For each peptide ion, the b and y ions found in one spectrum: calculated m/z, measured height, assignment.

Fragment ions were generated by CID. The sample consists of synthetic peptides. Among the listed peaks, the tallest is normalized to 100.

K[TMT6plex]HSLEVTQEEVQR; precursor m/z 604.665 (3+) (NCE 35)
175.119 <2> "y1" | 201.627 <3> "y3++" | 248.166 <41> "b2++" | 291.682 <37> "b3++" | 303.178 <10> "y2" |
330.669 <9> "y5++" | 348.224 <15> "b4++" | 394.698 <3> "y6++" | 402.246 <15> "y3" | 412.745 <88> "b5++" |
445.222 <4> "y7++" | 462.279 <100> "b6++" | 494.757 <3> "y8++" | 495.324 <54> "b2" | 512.803 <26> "b7++" |
531.289 <23> "y4" | 559.278 <5> "y9++" | 576.832 <31> "b8++" | 582.356 <26> "b3" | 615.820 <4> "y10++" |
641.354 <35> "b9++" | 659.336 <4> "y11++" | 660.331 <35> "y5" | 695.440 <4> "b4" | 705.875 <20> "b10++" |
727.865 <2> "y12++" | 755.409 <16> "b11++" | 788.390 <32> "y6" | 819.438 <16> "b12++" | 824.483 <3> "b5" |
889.437 <68> "y7" | 923.551 <3> "b6" | 988.506 <26> "y8" | 1024.599 <2> "b7" | 1117.548 <18> "y9" |
1230.632 <12> "y10" | 1317.664 <5> "y11"

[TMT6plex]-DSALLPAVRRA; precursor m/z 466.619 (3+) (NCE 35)
335.211 <28> "y6++" | 345.197 <8> "b1" | 391.753 <4> "y7++" | 503.266 <32> "b3" | 527.330 <28> "y10++" |
576.851 <8> "b9++" | 616.350 <100> "b4" | 669.415 <20> "y6" | 729.434 <40> "b5"

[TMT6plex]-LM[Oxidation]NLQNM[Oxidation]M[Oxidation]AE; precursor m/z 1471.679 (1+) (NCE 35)
490.290 <8> "b2" | 604.333 <13> "b3" | 627.211 <3> "y5" | 717.417 <46> "b4" | 845.475 <77> "b5" |
868.354 <5> "y7" | 959.518 <59> "b6" | 982.397 <8> "y8" | 1106.554 <51> "b7" | 1129.432 <10> "y9" |
1253.589 <44> "b8" | 1324.626 <100> "b9"

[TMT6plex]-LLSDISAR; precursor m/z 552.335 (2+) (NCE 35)
175.119 <4> "y1" | 246.156 <1> "y2" | 333.188 <1> "y3" | 343.254 <9> "b1" | 446.272 <100> "y4" |
456.338 <8> "b2" | 561.299 <2> "y5" | 648.331 <6> "y6" | 658.397 <94> "b4" | 761.415 <14> "y7" |
771.481 <8> "b5" | 858.513 <7> "b6" | 929.551 <6> "b7"

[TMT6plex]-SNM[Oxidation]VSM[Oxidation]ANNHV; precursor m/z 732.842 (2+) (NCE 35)
674.303 <14> "b10++" | 677.349 <2> "b4" | 701.304 <100> "y6" | 1096.496 <1> "b8" | 1210.539 <2> "b9"

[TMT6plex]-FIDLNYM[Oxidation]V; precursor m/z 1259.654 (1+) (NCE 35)
377.239 <5> "b1" | 490.323 <12> "b2" | 605.350 <80> "b3" | 655.312 <1> "y5" | 718.434 <33> "b4" |
832.477 <64> "b5" | 883.423 <2> "y7" | 995.540 <100> "b6" | 1142.575 <57> "b7"

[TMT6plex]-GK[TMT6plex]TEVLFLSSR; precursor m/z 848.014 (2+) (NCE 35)
262.151 <2> "y2" | 287.192 <2> "b1" | 349.183 <5> "y3" | 462.267 <8> "y4" | 487.308 <25> "b5++" |
543.850 <67> "b6++" | 609.336 <10> "y5" | 617.384 <100> "b7++" | 644.450 <16> "b2" | 673.926 <72> "b8++" |
704.922 <16> "y10++" | 717.442 <49> "b9++" | 722.420 <23> "y6" | 745.497 <11> "b3" | 760.958 <25> "b10++" |
821.488 <48> "y7" | 874.540 <42> "b4" | 950.531 <11> "y8" | 973.608 <26> "b5" | 1051.578 <20> "y9" |
1086.692 <23> "b6" | 1233.761 <23> "b7" | 1346.845 <21> "b8" | 1408.836 <6> "y10" | 1433.877 <10> "b9" |
1520.909 <25> "b10"

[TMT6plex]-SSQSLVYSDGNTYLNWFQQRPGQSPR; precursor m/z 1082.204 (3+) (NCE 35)
359.204 <2> "y3" | 487.262 <1> "y4" | 532.293 <3> "b3" | 544.284 <2> "y5" | 600.815 <3> "y10++" |
619.325 <9> "b4" | 641.337 <11> "y6" | 693.855 <2> "y11++" | 732.409 <13> "b5" | 750.876 <2> "y12++" |
807.418 <3> "y13++" | 831.477 <23> "b6" | 888.950 <3> "y14++" | 925.496 <3> "y8" | 939.474 <3> "y15++" |
994.541 <11> "b7" | 996.495 <4> "y16++" | 1025.006 <100> "y17++" | 1053.555 <2> "y9" | 1126.036 <4> "y19++" |
1196.600 <34> "b9" | 1207.567 <18> "y20++" | 1253.621 <2> "b10" | 1257.101 <9> "y21++" | 1302.638 <9> "b20++" |
1313.643 <6> "y22++" | 1357.160 <9> "y23++" | 1367.664 <2> "b11" | 1379.675 <2> "b22++" | 1386.703 <2> "y11" |
1421.189 <5> "y24++" | 1443.704 <4> "b23++" | 1464.705 <12> "y25++" | 1468.712 <2> "b12" | 1487.220 <3> "b24++" |
1535.746 <10> "b25++" | 1613.830 <1> "y13" | 1631.775 <1> "b13" | 1744.859 <1> "b14" | 1877.941 <1> "y15"

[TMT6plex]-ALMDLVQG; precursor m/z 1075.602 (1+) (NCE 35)
301.207 <2> "b1" | 414.291 <8> "b2" | 416.250 <3> "y4" | 545.332 <6> "b3" | 660.359 <32> "b4" |
662.318 <100> "y6" | 773.443 <14> "b5" | 775.402 <98> "y7" | 872.511 <18> "b6" | 1000.570 <4> "b7"